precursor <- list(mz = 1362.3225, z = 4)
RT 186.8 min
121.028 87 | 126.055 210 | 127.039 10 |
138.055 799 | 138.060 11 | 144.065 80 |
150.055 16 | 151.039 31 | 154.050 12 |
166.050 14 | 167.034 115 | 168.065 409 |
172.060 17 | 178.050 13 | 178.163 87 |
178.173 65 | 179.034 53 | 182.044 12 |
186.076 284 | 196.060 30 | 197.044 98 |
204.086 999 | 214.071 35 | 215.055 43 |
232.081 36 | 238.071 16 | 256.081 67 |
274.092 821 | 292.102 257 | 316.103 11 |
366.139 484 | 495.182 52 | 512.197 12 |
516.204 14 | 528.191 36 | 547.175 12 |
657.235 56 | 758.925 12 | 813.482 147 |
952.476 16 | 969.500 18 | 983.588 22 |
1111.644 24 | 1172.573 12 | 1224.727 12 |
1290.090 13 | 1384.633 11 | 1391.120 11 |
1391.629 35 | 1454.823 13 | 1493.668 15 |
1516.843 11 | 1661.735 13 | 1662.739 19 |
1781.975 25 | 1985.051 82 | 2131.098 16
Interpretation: NN(HexNAc6Hex7Fuc1NeuAc4)VTEIQGIPGAASGLIK via the M+1 peak (confidence 90%)
Chemical formula: C217H358N32O127
Theoretical neutral mass: 5444.2539 Da
Backbone bonds with an ion: 5 of 17
Order taken from the database: N1-V3, T4-E5, G8-I9, P10-K18
Fragment ions:
m/z 138.055: HexNAc fragment
m/z 144.065: HexNAc fragment
m/z 168.065: HexNAc-2H2O
m/z 186.076: HexNAc-H2O
m/z 204.086: HexNAc
m/z 274.092: NeuAc-H2O
m/z 292.102: NeuAc
m/z 366.139: HexHexNAc
m/z 512.197: HexHexNAcFuc
m/z 528.191: Hex2HexNAc
m/z 657.235: HexHexNAcNeuAc
m/z 813.482: y9
m/z 952.476: b9-NH3
m/z 969.500: b9
m/z 983.588: y11
m/z 1111.644: y12
m/z 1224.727: y13
m/z 1454.823: y15
m/z 1781.975: Y0
m/z 1985.051: Y1
m/z 2131.098: Y1+Fuc

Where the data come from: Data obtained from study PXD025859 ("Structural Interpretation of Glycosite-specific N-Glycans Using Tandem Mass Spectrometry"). Conditions of this sample: organism: Mus musculus; material: brain; treatment: untreated; extract: C18 desalting, MAX then HILIC glycopeptide enrichment. Enzymatic digestion was performed using trypsin. Instrument used: Orbitrap Fusion Lumos. Fragmentation used: HCD.